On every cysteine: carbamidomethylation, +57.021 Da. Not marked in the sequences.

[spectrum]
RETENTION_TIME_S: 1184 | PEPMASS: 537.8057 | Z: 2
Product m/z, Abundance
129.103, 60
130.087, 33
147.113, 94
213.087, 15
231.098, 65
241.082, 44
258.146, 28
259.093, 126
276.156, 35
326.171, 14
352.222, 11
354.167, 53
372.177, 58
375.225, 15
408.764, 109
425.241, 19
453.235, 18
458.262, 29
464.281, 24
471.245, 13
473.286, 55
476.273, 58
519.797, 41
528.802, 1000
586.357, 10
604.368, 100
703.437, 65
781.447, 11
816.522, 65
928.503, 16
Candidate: EELVKTVEK
Reliability: almost certain
Mods: none | Elemental formula: C47H83N11O17 | Theoretical neutral mass: 1073.5968 Da | Precursor error: +0.0 ppm | Cleavages seen: 8 of 8
Assignments:
ion	m/z
y1	147.113
y2	276.156
y3	375.225
y4	476.273
y5	604.368
y6	703.437
y6^2	352.222
y7	816.522
y7^2	408.764
y8^2	473.286
b2	259.093
b3	372.177
b4	471.245
b8	928.503
y1-H2O	129.103
y1-NH3	130.087
y2-H2O	258.146
y4-H2O	458.262
y5-H2O	586.357
y8-H2O^2	464.281
b2-H2O	241.082
b3-H2O	354.167
b4-H2O	453.235
b7-H2O	781.447
a2	231.098
prec-H2O^2	528.802

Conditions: Conditions of this sample: run type: standard. Peptides were fragmented with HCD. The peptides are synthetic standards.